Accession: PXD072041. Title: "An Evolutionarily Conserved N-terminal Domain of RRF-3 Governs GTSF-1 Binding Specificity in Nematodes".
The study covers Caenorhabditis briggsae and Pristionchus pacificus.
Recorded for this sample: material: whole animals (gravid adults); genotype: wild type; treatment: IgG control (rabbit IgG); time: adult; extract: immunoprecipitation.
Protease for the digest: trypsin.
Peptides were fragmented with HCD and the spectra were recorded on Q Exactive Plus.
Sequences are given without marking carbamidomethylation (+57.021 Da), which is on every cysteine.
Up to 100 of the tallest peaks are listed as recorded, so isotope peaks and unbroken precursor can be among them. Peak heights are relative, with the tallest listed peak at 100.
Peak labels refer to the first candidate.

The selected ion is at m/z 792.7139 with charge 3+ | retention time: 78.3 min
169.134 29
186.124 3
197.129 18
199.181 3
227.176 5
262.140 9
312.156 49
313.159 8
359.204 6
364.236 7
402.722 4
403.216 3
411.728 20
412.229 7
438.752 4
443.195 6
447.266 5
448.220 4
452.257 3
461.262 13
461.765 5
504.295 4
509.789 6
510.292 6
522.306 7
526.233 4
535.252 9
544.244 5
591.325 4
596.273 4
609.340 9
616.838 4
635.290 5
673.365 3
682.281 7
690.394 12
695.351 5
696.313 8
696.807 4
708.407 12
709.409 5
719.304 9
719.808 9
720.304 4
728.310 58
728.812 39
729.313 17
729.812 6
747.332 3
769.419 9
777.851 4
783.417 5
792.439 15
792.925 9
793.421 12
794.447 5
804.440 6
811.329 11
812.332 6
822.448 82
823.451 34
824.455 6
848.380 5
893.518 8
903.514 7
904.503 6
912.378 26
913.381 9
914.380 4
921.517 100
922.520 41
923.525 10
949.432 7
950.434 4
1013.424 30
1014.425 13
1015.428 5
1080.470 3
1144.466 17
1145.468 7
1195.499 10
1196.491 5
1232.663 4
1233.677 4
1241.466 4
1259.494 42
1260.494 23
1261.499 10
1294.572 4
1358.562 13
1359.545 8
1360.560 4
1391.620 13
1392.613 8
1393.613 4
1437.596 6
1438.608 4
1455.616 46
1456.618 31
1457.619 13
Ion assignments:
169.13,int. VP-CO
197.13,int. VP
199.18,a2
227.18,b2
262.14,y2
312.16,int. PVD
313.16,int. PVD iso1
364.24,b3
402.72,b8-H2O²⁺
403.22,b8-NH3²⁺
411.73,b8²⁺
412.23,b8²⁺ iso1
443.20,int. PVDM
448.22,y3
452.26,b9-H2O²⁺
461.26,b9²⁺
461.77,b9²⁺ iso1
504.30,b5-H2O
509.79,b10²⁺
510.29,b10²⁺ iso1
522.31,b5
535.25,y4
544.24,int. PVDMT
591.33,b6-H2O
609.34,b6
616.84,b12²⁺
682.28,y5
690.39,b7-H2O
696.31,y12-CH4SO²⁺
708.41,b7
709.41,b7 iso1
719.30,y12-H2O²⁺
719.81,y12-H2O²⁺ iso1
720.30,y12-H2O²⁺ iso2
728.31,y12²⁺
728.81,y12²⁺ iso1
729.31,y12²⁺ iso2
729.81,y12²⁺ iso3
747.33,y6-CH4SO
777.85,y13²⁺
794.45,a8
804.44,b8-H2O
811.33,y6
812.33,y6 iso1
822.45,b8
823.45,b8 iso1
824.46,b8 iso2
848.38,y7-CH4SO
893.52,a9
903.51,b9-H2O
912.38,y7
913.38,y7 iso1
914.38,y7 iso2
921.52,b9
922.52,b9 iso1
923.53,b9 iso2
949.43,y8-CH4SO
950.43,y8-CH4SO iso1
1013.42,y8
1014.43,y8 iso1
1015.43,y8 iso2
1080.47,y9-CH4SO
1144.47,y9
1145.47,y9 iso1
1195.50,y10-CH4SO
1232.66,b12
1233.68,b12 iso1
1259.49,y10
1260.49,y10 iso1
1261.50,y10 iso2
1294.57,y11-CH4SO
1358.56,y11
1391.62,y12-CH4SO
1392.61,y12-CH4SO iso1
1393.61,y12-CH4SO iso2
1437.60,y12-H2O
1438.61,y12-H2O iso1
1455.62,y12
1456.62,y12 iso1
1457.62,y12 iso2
Candidate sequences: {"LLHSASVNVPVDMTTEM[Oxidation]SWDK": "99%"}
Modified residues: oxidation on M17; Formula: C102H162N26O35S2; Error: +2.6 ppm; Bond coverage: 17 of 20; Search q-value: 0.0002; Neutral mass: 2375.120 Da; Residues the ladder does not order: S4-A5, D20-K21